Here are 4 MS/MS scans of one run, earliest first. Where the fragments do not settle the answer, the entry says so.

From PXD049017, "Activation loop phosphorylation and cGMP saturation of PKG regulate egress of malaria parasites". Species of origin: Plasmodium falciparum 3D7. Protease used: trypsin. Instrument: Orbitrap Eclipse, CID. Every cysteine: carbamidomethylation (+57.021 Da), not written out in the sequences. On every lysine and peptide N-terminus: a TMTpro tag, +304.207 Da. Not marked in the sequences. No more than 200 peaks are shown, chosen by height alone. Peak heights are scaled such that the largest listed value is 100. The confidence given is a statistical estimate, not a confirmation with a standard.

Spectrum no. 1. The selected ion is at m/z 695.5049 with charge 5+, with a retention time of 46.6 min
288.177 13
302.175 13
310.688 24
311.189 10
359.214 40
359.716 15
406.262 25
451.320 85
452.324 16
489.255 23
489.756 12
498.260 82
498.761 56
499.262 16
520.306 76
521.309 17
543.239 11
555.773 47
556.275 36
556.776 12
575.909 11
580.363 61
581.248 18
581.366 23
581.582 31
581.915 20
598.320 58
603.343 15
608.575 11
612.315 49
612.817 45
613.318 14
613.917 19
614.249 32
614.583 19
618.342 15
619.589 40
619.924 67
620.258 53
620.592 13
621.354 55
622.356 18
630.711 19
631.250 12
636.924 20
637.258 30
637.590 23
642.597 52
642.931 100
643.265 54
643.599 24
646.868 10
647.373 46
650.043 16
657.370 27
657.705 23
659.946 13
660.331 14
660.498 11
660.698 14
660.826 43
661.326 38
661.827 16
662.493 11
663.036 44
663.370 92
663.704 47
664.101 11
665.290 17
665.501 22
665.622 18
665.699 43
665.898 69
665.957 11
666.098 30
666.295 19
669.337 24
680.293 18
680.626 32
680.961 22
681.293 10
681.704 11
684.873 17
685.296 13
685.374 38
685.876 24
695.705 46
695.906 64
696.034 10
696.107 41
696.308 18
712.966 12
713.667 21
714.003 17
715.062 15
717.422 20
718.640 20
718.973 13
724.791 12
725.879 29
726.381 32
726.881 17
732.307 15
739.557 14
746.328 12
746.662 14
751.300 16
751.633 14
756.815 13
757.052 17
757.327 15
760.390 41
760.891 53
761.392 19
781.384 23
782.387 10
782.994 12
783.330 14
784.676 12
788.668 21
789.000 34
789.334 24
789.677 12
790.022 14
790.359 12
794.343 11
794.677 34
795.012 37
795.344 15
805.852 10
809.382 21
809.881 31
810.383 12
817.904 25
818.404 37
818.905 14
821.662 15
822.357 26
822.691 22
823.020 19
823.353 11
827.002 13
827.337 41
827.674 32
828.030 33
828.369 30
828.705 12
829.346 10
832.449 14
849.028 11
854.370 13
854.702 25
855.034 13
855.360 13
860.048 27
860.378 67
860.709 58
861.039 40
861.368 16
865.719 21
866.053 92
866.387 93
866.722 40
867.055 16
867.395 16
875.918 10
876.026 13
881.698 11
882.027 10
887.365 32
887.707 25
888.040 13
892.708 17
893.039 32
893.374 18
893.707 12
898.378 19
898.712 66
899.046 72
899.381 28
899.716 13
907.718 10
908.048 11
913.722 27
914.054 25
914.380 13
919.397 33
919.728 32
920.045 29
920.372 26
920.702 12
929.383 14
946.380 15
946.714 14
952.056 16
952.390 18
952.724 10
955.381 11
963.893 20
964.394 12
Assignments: 451.320 -> y(1); 498.260 -> y(5)++; 520.306 -> b(2); 619.924 -> b(13)+++ M+1; 580.363 -> y(2); 498.761 -> y(5)++ M+1; 621.354 -> b(3); 620.258 -> b(13)+++ M+2; 760.891 -> y(10)-H3PO4++ M+1; 612.315 -> y(7)++; 555.773 -> y(6)++; 612.817 -> y(7)++ M+1; 660.826 -> y(8)-NH3++; 760.390 -> y(10)-H3PO4++; 619.589 -> b(13)+++; 359.214 -> y(3)++; 661.326 -> y(8)-NH3++ M+1; 818.404 -> y(11)-H3PO4++ M+1; 556.275 -> y(6)++ M+1; 726.381 -> y(9)++ M+1; 581.582 -> b(12)+++ M+1; 809.881 -> y(10)++ M+1; 725.879 -> y(9)++; 822.357 -> y(17)+++; 406.262 -> b(1); 817.904 -> y(11)-H3PO4++; 669.337 -> y(8)++; 781.384 -> b(4); 581.366 -> y(2) M+1; 489.255 -> y(5)-H2O++; 822.691 -> y(17)+++ M+1; 809.382 -> y(10)++; 581.915 -> b(12)+++ M+2; 717.422 -> y(3); 898.378 -> y(19)+++; 823.020 -> y(17)+++ M+2; 761.392 -> y(10)-H3PO4++ M+2; 622.356 -> b(3) M+1; 581.248 -> b(12)+++; 521.309 -> b(2) M+1; 726.881 -> y(9)++ M+2; 661.827 -> y(8)-NH3++ M+2; 499.262 -> y(5)++ M+2; 452.324 -> y(1) M+1; 359.716 -> y(3)++ M+1; 603.343 -> b(3)-H2O; 818.905 -> y(11)-H3PO4++ M+2; 832.449 -> y(4); 660.331 -> y(8)-H2O++; 613.318 -> y(7)++ M+2; 827.002 -> b(18)+++; 620.592 -> b(13)+++ M+3; 556.776 -> y(6)++ M+2; 810.383 -> y(10)++ M+2; 489.756 -> y(5)-H2O++ M+1; 823.353 -> y(17)+++ M+3; 782.387 -> b(4) M+1
Sequence: TNTCNNNDHHNDDS[Phospho]INLDYDHEK [very high, 99%]
Mods: phosphorylation on S14 | Calculated monoisotopic mass: 3472.4872 Da | Observed mass: 3472.488 Da

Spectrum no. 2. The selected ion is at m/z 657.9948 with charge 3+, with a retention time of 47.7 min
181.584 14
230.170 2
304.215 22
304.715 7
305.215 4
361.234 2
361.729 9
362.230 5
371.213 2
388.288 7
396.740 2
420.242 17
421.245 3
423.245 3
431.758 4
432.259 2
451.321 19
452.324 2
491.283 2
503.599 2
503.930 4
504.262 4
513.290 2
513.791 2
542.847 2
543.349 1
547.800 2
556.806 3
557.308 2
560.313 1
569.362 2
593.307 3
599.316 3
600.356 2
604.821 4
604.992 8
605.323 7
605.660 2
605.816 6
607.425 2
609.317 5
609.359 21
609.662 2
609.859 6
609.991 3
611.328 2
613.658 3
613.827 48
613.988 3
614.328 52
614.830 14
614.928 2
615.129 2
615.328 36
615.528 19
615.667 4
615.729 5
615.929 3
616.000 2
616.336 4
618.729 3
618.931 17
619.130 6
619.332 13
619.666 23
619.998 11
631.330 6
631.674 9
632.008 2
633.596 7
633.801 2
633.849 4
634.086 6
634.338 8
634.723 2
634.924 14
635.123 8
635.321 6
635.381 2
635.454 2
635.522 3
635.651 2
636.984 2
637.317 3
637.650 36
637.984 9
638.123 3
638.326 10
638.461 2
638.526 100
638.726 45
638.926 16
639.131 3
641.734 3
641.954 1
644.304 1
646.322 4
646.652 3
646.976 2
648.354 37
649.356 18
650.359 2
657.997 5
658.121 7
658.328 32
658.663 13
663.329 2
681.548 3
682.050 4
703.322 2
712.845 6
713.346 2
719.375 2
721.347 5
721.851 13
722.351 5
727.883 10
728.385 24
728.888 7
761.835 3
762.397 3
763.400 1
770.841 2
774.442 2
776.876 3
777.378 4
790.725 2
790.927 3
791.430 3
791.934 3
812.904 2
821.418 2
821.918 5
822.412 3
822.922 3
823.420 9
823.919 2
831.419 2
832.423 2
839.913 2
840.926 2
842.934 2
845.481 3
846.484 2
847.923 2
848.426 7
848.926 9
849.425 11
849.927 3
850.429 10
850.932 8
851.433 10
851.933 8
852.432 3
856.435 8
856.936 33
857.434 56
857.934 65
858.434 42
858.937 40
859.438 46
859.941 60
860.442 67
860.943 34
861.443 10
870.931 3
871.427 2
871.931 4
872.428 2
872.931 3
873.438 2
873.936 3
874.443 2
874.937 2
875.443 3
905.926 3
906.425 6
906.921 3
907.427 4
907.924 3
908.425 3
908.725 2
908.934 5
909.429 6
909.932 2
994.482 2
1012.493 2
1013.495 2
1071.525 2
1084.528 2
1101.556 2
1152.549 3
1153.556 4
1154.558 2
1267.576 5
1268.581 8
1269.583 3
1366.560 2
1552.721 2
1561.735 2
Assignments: 614.328 -> y(8)-H3PO4++ M+1; 613.827 -> y(8)-H3PO4++; 648.354 -> b(3); 304.215 -> y(2)++; 451.321 -> y(1); 649.356 -> b(3) M+1; 420.242 -> b(1); 614.830 -> y(8)-H3PO4++ M+2; 849.425 -> b(5); 851.433 -> b(5) M+2; 850.429 -> b(5) M+1; 727.883 -> y(10)-H3PO4++; 361.729 -> y(3)++; 304.715 -> y(2)++ M+1; 362.230 -> y(3)++ M+1; 657.997 -> precursor+++; 1267.576 -> b(9)-H3PO4; 305.215 -> intact tag; 777.378 -> y(10)++ M+1; 431.758 -> y(5)-H3PO4++; 556.806 -> y(7)-H3PO4++; 421.245 -> b(1) M+1; 852.432 -> b(5) M+3; 762.397 -> b(4); 1152.549 -> b(8)-H3PO4; 776.876 -> y(10)++; 1012.493 -> b(6); 831.419 -> b(5)-H2O; 513.791 -> y(6)-H3PO4++ M+1; 1013.495 -> b(6) M+1; 513.290 -> y(6)-H3PO4++; 452.324 -> y(1) M+1; 994.482 -> b(6)-H2O; 607.425 -> y(2); 432.259 -> y(5)-H3PO4++ M+1; 832.423 -> b(5)-H2O M+1; 650.359 -> b(3) M+2; 557.308 -> y(7)-H3PO4++ M+1; 763.400 -> b(4) M+1
Sequence: DLDNSYAS[Phospho]DRK [very high, 99%]
Mods: phosphorylation on S8 | Calculated monoisotopic mass: 1970.9596 Da | Observed mass: 1970.963 Da

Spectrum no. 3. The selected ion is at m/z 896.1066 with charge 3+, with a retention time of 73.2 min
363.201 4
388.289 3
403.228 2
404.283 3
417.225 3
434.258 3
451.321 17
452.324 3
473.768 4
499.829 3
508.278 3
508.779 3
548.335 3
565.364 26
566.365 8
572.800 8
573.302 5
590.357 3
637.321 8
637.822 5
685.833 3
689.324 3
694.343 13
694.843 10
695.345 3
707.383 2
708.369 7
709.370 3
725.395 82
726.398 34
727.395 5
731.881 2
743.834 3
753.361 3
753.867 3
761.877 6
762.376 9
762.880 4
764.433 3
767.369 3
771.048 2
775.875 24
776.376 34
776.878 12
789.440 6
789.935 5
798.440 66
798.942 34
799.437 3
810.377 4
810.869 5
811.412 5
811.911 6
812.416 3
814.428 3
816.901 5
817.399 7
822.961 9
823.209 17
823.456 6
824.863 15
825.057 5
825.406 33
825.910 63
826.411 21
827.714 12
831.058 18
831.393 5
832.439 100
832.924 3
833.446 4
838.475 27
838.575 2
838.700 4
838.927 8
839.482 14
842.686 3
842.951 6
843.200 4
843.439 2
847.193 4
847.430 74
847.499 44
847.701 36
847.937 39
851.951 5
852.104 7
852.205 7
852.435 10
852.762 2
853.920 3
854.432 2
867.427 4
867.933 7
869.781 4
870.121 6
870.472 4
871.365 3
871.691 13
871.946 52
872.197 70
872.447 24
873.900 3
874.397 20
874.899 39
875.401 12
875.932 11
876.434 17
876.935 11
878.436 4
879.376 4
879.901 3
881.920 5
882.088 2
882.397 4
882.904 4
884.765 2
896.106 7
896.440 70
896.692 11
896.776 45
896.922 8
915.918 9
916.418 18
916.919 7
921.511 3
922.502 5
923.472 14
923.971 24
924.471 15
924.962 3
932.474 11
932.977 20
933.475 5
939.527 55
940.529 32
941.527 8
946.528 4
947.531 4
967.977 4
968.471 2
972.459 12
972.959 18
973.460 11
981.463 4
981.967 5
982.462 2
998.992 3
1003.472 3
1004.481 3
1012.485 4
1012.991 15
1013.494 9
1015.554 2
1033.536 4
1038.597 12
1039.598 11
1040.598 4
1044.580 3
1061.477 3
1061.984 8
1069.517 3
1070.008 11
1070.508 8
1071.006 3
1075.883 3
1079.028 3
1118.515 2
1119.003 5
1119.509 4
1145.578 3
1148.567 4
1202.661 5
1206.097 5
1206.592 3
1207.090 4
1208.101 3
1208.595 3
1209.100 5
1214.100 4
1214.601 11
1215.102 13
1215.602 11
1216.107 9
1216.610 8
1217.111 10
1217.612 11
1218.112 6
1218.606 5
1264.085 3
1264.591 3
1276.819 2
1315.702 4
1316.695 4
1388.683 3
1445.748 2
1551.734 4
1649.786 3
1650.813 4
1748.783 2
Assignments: 725.395 -> y(3); 825.910 -> b(11)-H3PO4++ M+1; 939.527 -> y(5); 874.899 -> b(11)++ M+1; 726.398 -> y(3) M+1; 776.376 -> b(10)-H3PO4++ M+1; 825.406 -> b(11)-H3PO4++; 940.529 -> y(5) M+1; 838.475 -> y(4); 565.364 -> y(2); 775.875 -> b(10)-H3PO4++; 826.411 -> b(11)-H3PO4++ M+2; 874.397 -> b(11)++; 932.977 -> b(13)-H3PO4++ M+1; 916.418 -> b(12)-H2O++ M+1; 972.959 -> b(13)-NH3++; 876.434 -> b(12)-H3PO4++ M+1; 451.321 -> y(1); 824.863 -> b(10)++; 694.343 -> b(9)-H3PO4++; 972.459 -> b(13)-H2O++; 776.878 -> b(10)-H3PO4++ M+2; 1038.597 -> y(6); 875.401 -> b(11)++ M+2; 932.474 -> b(13)-H3PO4++; 875.932 -> b(12)-H3PO4++; 876.935 -> b(12)-H3PO4++ M+2; 973.460 -> b(13)-NH3++ M+1; 1039.598 -> y(6) M+1; 694.843 -> b(9)-H3PO4++ M+1; 915.918 -> b(12)-H2O++; 572.800 -> b(7)-H3PO4++; 566.365 -> y(2) M+1; 637.321 -> b(8)-H3PO4++; 941.527 -> y(5) M+2; 708.369 -> y(3)-NH3; 896.106 -> precursor+++; 916.919 -> b(12)-H2O++ M+2; 727.395 -> y(3) M+2; 981.967 -> b(13)++ M+1; 933.475 -> b(13)-H3PO4++ M+2; 573.302 -> b(7)-H3PO4++ M+1; 637.822 -> b(8)-H3PO4++ M+1; 922.502 -> y(5)-NH3; 1012.485 -> b(14)-H3PO4++; 1315.702 -> y(8); 946.528 -> b(5); 363.201 -> y(3)++; 1040.598 -> y(6) M+2; 947.531 -> b(5) M+1; 473.768 -> b(5)++; 981.463 -> b(13)++; 1316.695 -> y(8) M+1; 508.779 -> b(6)-H3PO4++ M+1; 508.278 -> b(6)-H3PO4++; 417.225 -> b(4)++; 1069.517 -> b(15)-H3PO4++; 1061.477 -> b(14)++; 695.345 -> b(9)-H3PO4++ M+2; 709.370 -> y(3)-NH3 M+1; 548.335 -> y(2)-NH3; 452.324 -> y(1) M+1; 590.357 -> b(2); 921.511 -> y(5)-H2O; 1015.554 -> b(6)-H3PO4; 707.383 -> y(3)-H2O; 982.462 -> b(13)++ M+2
Sequence: RENEIS[Phospho]EENYVTICNK [very high, 99%]
Mods: phosphorylation on S6 | Calculated monoisotopic mass: 2685.2966 Da | Observed mass: 2685.298 Da

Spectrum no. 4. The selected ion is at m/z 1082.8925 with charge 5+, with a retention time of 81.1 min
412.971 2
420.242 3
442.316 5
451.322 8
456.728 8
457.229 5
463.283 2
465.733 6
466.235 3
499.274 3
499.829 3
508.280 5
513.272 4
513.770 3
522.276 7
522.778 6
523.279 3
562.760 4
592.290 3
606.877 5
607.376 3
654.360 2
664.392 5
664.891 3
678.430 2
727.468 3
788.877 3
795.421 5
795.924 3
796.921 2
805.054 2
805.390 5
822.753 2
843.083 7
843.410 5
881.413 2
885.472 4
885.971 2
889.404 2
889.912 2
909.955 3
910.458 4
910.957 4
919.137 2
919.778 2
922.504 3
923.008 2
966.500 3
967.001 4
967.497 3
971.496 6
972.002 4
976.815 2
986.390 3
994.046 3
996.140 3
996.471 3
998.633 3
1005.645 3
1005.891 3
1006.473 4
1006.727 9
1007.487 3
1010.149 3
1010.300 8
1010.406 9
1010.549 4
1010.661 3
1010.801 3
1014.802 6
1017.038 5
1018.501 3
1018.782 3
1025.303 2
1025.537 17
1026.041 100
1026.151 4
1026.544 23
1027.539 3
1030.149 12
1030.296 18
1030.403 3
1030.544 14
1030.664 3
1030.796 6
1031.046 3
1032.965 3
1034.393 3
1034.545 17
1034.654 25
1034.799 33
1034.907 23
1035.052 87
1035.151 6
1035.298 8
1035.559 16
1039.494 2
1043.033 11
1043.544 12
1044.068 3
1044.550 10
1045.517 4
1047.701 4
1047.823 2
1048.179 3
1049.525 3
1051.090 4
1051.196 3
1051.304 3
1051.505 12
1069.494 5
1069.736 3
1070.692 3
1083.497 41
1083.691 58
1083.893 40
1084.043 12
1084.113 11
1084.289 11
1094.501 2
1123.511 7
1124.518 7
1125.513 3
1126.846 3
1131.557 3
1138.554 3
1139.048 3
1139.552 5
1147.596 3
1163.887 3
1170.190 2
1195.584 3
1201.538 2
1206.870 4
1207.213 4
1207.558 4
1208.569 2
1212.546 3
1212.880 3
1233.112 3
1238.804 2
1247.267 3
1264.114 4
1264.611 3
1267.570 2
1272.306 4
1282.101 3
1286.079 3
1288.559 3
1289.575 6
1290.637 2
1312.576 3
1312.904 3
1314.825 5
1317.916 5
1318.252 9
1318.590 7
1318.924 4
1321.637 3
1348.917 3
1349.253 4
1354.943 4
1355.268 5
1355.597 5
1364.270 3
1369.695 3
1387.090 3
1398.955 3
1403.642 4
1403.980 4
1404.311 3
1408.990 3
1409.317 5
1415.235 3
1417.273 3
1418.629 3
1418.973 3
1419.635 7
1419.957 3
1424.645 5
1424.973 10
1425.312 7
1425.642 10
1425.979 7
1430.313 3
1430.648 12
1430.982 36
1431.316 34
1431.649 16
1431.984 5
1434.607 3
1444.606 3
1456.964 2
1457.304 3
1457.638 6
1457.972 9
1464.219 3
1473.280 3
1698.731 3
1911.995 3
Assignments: 1025.537 -> b(7)-H3PO4; 451.322 -> y(1); 456.728 -> b(6)-H3PO4++; 1123.511 -> b(7); 1124.518 -> b(7) M+1; 606.877 -> y(5)++; 664.392 -> y(6)++; 795.421 -> y(8)++; 1139.552 -> y(14)++ M+2; 457.229 -> b(6)-H3PO4++ M+1; 442.316 -> y(2)++; 805.390 -> y(15)+++ M+1; 910.458 -> y(10)++ M+1; 967.001 -> y(11)++ M+1; 910.957 -> y(10)++ M+2; 513.272 -> b(7)-H3PO4++; 966.500 -> y(11)++; 513.770 -> b(7)-H3PO4++ M+1; 795.924 -> y(8)++ M+1; 909.955 -> y(10)++; 967.497 -> y(11)++ M+2; 1434.607 -> b(22)-NH3++; 664.891 -> y(6)++ M+1; 1139.048 -> y(14)++ M+1; 499.829 -> y(3)++; 1125.513 -> b(7) M+2; 607.376 -> y(5)++ M+1; 1138.554 -> y(14)++; 463.283 -> b(2); 889.404 -> b(13)++; 889.912 -> b(13)++ M+1; 805.054 -> y(15)+++
Sequence: SAT[Phospho]HDNIPIQSNDQENYDIDDDIHDNDINDM[Oxidation]DDVDDKK [low, 50%]; else S[Phospho]ATHDNIPIQSNDQENYDIDDDIHDNDINDM[Oxidation]DDVDDKK [very low, 30%]
Observed mass: 5409.426 Da